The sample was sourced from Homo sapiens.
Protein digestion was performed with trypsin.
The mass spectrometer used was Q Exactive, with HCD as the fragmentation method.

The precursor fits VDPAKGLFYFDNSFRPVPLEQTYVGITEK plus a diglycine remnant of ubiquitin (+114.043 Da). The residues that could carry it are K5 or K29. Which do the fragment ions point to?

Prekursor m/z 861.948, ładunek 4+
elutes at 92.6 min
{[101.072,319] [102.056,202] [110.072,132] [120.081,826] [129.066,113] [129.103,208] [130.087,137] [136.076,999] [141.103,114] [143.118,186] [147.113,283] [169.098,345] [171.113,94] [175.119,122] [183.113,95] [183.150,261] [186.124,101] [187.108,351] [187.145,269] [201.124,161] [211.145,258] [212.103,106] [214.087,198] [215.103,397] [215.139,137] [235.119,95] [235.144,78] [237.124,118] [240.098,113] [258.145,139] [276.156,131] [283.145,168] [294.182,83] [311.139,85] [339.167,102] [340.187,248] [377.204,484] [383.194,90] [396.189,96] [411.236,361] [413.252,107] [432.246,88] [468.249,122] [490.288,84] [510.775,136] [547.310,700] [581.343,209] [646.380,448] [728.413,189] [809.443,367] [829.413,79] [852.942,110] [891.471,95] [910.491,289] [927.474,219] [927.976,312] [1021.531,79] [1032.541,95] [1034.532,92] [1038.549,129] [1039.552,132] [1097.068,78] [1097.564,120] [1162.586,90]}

K5, not K29, is consistent with y3 at 377.204, y5 at 547.310 and y6 at 646.380. The position is K5, as in VDPAK(gg)GLFYFDNSFRPVPLEQTYVGITEK.

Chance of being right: 99%
Identified fragments:
y1 +K: 147.113
y2 +E: 276.156
y3 +T: 377.204
y4 +I: 490.288
y5 +G: 547.310
y6 +V: 646.380
y7 +Y: 809.443
y8 +T: 910.491
y9 +Q: 1038.549
y18++: 1039.552
y19++ +D: 1097.068
y25+++: 1021.531
b2 +VD: 215.103
b4 +PA: 383.194
y1-H2O: 129.103
y1-NH3: 130.087
y2-H2O: 258.145
y9-H2O++: 510.775
a2: 187.108
internal PA-CO: 141.103
internal GL-CO: 143.118
internal PA: 169.098
internal GL: 171.113
internal PL-CO: 183.150
internal IT-CO: 187.145
internal PL: 211.145
internal IT: 215.139
internal FY-CO: 283.145
internal PVP: 294.182
internal FY: 311.139
internal PLE: 340.187
internal PAK(gg): 411.236
internal K(gg)GL: 413.252
internal PLEQ: 468.249
internal PAK(gg)GL: 581.343
internal PAK(gg)GLF: 728.413
imm(Q): 101.072
imm(E): 102.056
imm(F): 120.081
imm(Y): 136.076
y19++ isotope: 1097.564